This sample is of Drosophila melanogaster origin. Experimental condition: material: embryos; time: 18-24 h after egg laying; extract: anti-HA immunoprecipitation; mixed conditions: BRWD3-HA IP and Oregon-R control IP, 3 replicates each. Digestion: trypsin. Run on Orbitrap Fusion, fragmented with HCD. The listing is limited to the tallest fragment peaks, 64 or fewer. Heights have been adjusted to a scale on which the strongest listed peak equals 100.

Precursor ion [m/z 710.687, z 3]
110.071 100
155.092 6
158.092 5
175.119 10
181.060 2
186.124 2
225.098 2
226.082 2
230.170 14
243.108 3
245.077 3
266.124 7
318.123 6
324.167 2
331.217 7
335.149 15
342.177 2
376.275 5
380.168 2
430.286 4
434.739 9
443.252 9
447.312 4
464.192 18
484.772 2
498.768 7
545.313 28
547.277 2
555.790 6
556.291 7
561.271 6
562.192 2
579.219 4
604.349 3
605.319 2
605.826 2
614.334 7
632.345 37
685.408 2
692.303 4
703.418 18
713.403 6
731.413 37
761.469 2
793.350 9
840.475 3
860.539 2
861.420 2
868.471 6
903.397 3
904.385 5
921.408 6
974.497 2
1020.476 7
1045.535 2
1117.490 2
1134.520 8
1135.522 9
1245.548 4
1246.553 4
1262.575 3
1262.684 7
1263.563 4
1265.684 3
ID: [+229.1629]-TVDSVHQNVQTLDEC[+57.0215]R 0.99
Modifications: a TMT 6/10/11-plex tag on the N-terminus and carbamidomethylation on C15; Share of listed intensity explained: 87%; Protein match: Morpheyus, isoform A (mey, Q9V9X1); Protein positions: 332-347; Measured neutral mass: 2129.039 Da; Order not shown by the fragments: none
Annotation:
y1	175.119
y2	335.149
y3	464.192
y4	579.219
y5	692.303
y6	793.350
y7	921.408
y8	1020.476
y9	1134.520
y10	1262.575
b1	331.217
b2	430.286
b3	545.313
b4	632.345
b5	731.413
b6	868.471
b6++	434.739
b7++	498.768
b8++	555.790
b9++	605.319
y1-NH3	158.092
y2-NH3	318.123
y4-NH3	562.192
y7-H2O	903.397
y7-NH3	904.385
y9-NH3	1117.490
y10-NH3	1245.548
b4-H2O	614.334
b5-H2O	713.403
b8-NH3++	547.277
a4	604.349
a5	703.418
a6	840.475
int(QN)	243.108
int(DE)	245.077
int(HQ)	266.124
int(SVH)	324.167
int(QNV)	342.177
int(HQN)	380.168
immonium H	110.071
cleaved tag	230.170
b8++ isotope	556.291
b9++ isotope	605.826
y9 isotope	1135.522
y10-NH3 isotope	1246.553